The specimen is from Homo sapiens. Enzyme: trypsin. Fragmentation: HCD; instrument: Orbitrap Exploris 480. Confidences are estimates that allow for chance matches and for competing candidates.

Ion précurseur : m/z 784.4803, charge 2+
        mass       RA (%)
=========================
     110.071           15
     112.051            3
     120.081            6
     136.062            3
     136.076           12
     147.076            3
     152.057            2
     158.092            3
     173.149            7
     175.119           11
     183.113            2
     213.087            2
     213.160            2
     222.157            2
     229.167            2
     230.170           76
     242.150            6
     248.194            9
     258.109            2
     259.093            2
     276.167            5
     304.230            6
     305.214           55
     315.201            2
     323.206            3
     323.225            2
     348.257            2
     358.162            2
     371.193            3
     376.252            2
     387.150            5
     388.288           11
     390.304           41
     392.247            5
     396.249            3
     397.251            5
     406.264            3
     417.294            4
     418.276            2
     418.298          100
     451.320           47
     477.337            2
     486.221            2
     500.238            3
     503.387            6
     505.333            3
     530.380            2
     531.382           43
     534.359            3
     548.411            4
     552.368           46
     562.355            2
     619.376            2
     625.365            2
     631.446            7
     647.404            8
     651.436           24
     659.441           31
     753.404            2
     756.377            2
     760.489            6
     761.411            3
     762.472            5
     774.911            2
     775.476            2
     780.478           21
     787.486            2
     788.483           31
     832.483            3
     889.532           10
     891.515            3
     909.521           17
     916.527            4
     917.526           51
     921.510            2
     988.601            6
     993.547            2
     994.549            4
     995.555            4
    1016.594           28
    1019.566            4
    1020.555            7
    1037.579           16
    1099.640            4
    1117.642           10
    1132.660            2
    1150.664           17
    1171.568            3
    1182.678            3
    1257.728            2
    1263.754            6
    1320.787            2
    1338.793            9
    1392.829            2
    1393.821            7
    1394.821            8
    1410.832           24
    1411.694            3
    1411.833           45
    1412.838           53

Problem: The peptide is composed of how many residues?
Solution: 8 residues.

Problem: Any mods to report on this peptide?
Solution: Yes - a TMTpro tag on the N-terminus and a TMTpro tag on K8.

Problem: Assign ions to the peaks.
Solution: 451.320 y1 +K[TMTpro] | 552.368 y2 +T | 651.436 y3 +V | 780.478 y4 +E | 909.521 y5 +E | 1037.579 y6 +Q | 1150.664 y7 +L | 418.298 b1 +[TMTpro]-L | 531.382 b2 +L | 659.441 b3 +Q | 788.483 b4 +E | 917.526 b5 +E | 1016.594 b6 +V | 1117.642 b7 +T | 534.359 y2-H2O | 762.472 y4-H2O | 891.515 y5-H2O | 1019.566 y6-H2O | 1020.555 y6-NH3 | 1132.660 y7-H2O | 1099.640 b7-H2O | 390.304 a1 | 503.387 a2 | 631.446 a3 | 760.489 a4 | 889.532 a5 | 988.601 a6 | 775.476 parent-H2O^2+ | 242.150 LQ internal | 258.109 QE internal | 259.093 EE internal | 358.162 EEV internal | 371.193 LQE internal | 387.150 QEE internal | 486.221 QEEV internal | 500.238 LQEE internal | 305.214 tag ion

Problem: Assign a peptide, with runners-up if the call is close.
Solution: [TMTpro]-LLQEEVTK[TMTpro], firm, 99%

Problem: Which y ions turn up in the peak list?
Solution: y1, y2, y3, y4, y5, y6 and y7.

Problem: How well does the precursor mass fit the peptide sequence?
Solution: Calculation gives m/z 784.4812, hence an error of -1.1 ppm.